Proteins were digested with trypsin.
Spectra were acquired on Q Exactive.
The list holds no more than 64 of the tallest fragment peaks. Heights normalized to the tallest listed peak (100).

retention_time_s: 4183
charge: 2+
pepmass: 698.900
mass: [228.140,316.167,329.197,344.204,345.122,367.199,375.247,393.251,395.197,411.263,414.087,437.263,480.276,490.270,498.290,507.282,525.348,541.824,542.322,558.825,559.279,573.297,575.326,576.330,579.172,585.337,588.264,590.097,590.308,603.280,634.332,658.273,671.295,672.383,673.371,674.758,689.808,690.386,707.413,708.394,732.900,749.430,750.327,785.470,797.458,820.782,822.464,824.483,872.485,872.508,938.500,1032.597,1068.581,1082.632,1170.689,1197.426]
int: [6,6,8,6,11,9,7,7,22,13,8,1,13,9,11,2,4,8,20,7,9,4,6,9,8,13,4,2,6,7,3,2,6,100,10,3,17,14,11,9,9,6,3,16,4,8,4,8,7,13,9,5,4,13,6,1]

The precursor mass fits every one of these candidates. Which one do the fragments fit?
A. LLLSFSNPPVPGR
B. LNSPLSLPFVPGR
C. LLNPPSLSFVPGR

It is B, LNSPLSLPFVPGR.

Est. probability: 99%
Matched peaks: 672.383 y6, 395.197 b4-17, 785.470 y7, 690.386 parent-17^2, 411.263 internal-PLSL, 872.508 y8, 585.337 y11^2, 1082.632 y10, 707.413 b7-18, 576.330 y11-18^2, 708.394 b7-17, 329.197 y3, 541.824 y10^2, 575.326 y5, 822.464 b8